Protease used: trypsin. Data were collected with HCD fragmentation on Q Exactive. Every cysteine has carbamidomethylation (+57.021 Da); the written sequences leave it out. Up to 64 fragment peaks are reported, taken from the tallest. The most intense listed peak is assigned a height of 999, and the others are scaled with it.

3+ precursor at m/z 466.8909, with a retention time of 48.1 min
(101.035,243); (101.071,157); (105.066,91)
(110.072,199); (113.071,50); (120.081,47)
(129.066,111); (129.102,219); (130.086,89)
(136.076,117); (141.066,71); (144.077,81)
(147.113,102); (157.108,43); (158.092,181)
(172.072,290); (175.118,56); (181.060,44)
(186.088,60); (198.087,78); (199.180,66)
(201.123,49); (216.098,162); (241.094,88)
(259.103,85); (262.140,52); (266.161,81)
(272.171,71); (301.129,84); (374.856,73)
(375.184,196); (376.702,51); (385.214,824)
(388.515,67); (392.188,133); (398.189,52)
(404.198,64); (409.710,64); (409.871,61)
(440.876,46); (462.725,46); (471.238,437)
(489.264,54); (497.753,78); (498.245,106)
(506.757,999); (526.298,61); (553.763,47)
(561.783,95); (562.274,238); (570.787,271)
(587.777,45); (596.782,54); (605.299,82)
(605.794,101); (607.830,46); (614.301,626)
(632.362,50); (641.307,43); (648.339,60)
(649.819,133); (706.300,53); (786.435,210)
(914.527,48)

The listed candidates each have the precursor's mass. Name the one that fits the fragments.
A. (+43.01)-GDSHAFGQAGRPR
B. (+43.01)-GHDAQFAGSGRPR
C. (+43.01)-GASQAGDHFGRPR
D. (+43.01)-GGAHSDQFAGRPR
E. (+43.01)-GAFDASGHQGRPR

C
For the b and y ions, the match counts are 4 for A, 4 for B, 12 for C, 4 for D and 6 for E.

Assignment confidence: 85%
Marked peaks:
506.757  y9++
385.214  y6++
614.301  y11++
471.238  y8++
172.072  b2+
570.787  y10++
101.035  b1+
562.274  y10-NH3++
110.072  imm(H)
158.092  y1-NH3+
216.098  int SQ
101.071  imm(Q)
649.819  y12++
129.066  int AG
498.245  y9-NH3++
605.794  y11-NH3++
561.783  y10-H2O++
241.094  b3-H2O+
259.103  b3+
605.299  y11-H2O++
144.077  a2+
497.753  y9-H2O++
198.087  int SQ-H2O
272.171  y2+
409.871  y11+++
175.118  y1+
376.702  y6-NH3++
632.362  y5+
120.081  imm(F)
462.725  y8-NH3++
157.108  y1-H2O+
641.307  y12-NH3++